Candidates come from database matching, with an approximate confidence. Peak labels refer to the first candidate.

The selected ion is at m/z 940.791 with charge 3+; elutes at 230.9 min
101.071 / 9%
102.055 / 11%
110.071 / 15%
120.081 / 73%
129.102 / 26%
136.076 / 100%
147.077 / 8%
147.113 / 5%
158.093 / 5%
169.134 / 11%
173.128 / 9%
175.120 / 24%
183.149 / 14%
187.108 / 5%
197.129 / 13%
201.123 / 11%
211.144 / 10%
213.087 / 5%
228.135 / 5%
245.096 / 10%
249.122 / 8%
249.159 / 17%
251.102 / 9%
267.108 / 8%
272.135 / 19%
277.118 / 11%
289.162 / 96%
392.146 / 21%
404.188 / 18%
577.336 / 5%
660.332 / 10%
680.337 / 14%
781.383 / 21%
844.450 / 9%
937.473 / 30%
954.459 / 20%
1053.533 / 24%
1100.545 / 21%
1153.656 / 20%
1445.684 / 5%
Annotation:
| m/z | ion |
|---|---|
| 102.055 | imm E |
| 110.071 | imm H |
| 120.081 | imm F |
| 136.076 | imm Y |
| 158.093 | y1-NH3 |
| 173.128 | int(LS-CO) |
| 175.120 | y1 |
| 201.123 | int(LS) |
| 249.122 | int(FE-CO) |
| 272.135 | y2-NH3 |
| 277.118 | int(FE) |
| 289.162 | y2 |
| 392.146 | int(FED) |
| 404.188 | y3 |
| 680.337 | y5 |
| 781.383 | y6 |
| 937.473 | y8 |
| 954.459 | b9 |
| 1053.533 | b10 |
| 1100.545 | y9 |
Possible identities:
1) GLSHPFSIDVFEDYIYGVTYIN[Deamidated]NR (prob. 0.90)
Molecular formula: C131H186N30O40
Calculated mass: 2819.3443 Da
Share of listed intensity explained: 73%
Bonds covered: 9 of 23
Precursor neutral mass: 2819.351 Da

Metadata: Origin (species): Homo sapiens. Protein cleavage by trypsin. Fragmentation = HCD.